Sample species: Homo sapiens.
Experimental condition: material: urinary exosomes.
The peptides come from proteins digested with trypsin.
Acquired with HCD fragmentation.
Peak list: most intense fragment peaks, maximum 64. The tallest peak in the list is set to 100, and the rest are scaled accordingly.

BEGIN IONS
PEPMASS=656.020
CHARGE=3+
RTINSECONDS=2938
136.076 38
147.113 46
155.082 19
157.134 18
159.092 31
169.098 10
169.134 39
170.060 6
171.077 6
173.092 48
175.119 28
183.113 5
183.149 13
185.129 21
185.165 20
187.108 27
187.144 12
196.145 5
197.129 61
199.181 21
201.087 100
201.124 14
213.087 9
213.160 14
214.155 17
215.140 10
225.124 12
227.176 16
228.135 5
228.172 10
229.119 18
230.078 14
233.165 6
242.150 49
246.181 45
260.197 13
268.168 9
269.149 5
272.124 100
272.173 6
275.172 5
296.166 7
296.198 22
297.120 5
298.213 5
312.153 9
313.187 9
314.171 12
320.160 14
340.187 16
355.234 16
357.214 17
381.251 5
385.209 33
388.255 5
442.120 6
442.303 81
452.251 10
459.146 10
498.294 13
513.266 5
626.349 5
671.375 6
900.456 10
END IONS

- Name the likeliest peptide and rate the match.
  AEALIQLLDVNDNDPVVK, 99%

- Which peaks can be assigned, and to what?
  201.087  b2
272.124  b3
442.303  y4
173.092  a2
147.113  y1
246.181  y2
385.209  b4
296.198  internal PVV
357.214  a4
355.234  internal LIQ
498.294  b5
314.171  internal EAL
459.146  internal NDND
228.172  y2-18
312.153  internal DPV
671.375  y6
298.213  internal ALI
626.349  b6

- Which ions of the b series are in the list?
  b2, b3, b4, b5 and b6.

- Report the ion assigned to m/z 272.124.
  The peak at m/z 272.124 is assigned to b3, which represents the first 3 residues (AEA), charge 1+.

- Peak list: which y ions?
  y1, y2, y4 and y6.